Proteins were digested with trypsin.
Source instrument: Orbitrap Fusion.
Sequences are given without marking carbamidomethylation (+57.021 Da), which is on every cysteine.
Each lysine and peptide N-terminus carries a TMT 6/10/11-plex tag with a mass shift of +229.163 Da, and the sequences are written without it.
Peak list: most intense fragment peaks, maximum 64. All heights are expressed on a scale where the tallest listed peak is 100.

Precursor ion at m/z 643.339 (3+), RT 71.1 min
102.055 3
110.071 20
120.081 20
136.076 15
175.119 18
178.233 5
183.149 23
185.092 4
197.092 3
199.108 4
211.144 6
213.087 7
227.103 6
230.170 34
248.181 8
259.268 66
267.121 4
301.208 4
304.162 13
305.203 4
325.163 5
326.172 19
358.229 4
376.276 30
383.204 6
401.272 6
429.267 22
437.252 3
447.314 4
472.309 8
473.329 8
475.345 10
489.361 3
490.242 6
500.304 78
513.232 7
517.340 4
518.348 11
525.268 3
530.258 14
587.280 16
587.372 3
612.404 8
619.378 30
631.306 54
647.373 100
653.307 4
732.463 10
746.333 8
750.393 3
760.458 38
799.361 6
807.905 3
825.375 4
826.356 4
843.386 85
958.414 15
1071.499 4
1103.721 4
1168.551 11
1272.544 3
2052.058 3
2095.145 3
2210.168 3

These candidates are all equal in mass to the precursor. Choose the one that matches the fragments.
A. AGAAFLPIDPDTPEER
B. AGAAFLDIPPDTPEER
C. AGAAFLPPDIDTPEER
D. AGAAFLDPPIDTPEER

Option A. The matched b and y ions number 15 for A, 13 for B, 13 for C and 12 for D.

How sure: almost certain, 99%
Ions assigned: 102.055 Imm-E, 120.081 Imm-F, 175.119 y_1, 183.149 int(LP-28), 185.092 int(DP-28), 199.108 int(TP), 211.144 int(LP), 213.087 int(DP), 227.103 int(PE), 230.170 whole tag, 301.208 b_1, 304.162 y_2, 326.172 int(PID), 358.229 b_2, 401.272 a_3, 429.267 b_3, 472.309 a_4, 500.304 b_4, 513.232 y_4-17, 530.258 y_4, 619.378 a_5, 631.306 y_5, 647.373 b_5, 732.463 a_6, 746.333 y_6, 760.458 b_6, 825.375 y_7-18, 826.356 y_7-17, 843.386 y_7, 958.414 y_8, 1071.499 y_9, 1168.551 y_10